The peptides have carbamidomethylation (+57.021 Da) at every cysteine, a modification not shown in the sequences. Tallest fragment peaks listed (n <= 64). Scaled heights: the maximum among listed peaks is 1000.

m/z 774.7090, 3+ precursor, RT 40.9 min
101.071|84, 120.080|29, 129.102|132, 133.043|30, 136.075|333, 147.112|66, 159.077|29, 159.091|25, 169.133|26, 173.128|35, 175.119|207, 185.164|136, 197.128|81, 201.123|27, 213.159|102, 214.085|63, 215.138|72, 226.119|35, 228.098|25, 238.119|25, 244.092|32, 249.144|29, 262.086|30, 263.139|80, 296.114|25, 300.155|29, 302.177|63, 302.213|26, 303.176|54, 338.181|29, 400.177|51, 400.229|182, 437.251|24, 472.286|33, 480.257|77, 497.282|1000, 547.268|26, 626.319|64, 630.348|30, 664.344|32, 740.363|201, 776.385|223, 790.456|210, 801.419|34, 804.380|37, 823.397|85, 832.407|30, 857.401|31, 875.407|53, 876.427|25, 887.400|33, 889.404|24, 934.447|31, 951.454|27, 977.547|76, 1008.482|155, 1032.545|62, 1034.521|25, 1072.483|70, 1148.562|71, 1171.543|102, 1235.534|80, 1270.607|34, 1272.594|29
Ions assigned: y1 (175.119); y3 (303.176); y4 (400.229); y5 (497.282); y5++ (249.144); y6 (626.319); y7 (740.363); y8 (887.400); y10 (1072.483); y11 (1235.534); b2 (159.077); b9 (804.380); b10 (875.407); y5-NH3 (480.257); y8-CH4SO (823.397); y9-CH4SO (951.454); y10-CH4SO (1008.482); y11-CH4SO (1171.543); y12-CH4SO (1270.607); b3-H2O (228.098); b5-H2O (400.177); b10-H2O (857.401); a9 (776.385); internal-LV-CO (185.164); internal-LV (213.159); internal-PGA (226.119); internal-NE (244.092); internal-M[Oxidation]N (262.086); internal-VY (263.139); immonium Q (101.071); immonium Y (136.075)
Call: TGSTAGSK[Carbamyl]AALVYGQM[Oxidation]NEPPGAR
Certainty: 90%
Modifications: carbamylation on K8 and oxidation on M16; Formula: C96H156N30O35S; Monoisotopic mass: 2321.1070 Da; Mass error: -0.8 ppm; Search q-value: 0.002; Organism: Phaeodactylum tricornutum; Observed mass: 2321.105 Da

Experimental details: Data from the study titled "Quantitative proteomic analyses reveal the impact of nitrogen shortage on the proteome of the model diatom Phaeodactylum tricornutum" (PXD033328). Sample: Phaeodactylum tricornutum. Recorded for this sample: strain: Pt1 CCMP2561; material: cells; time: 7 days. Protease for the digest: trypsin. Setup: Q Exactive HF, HCD.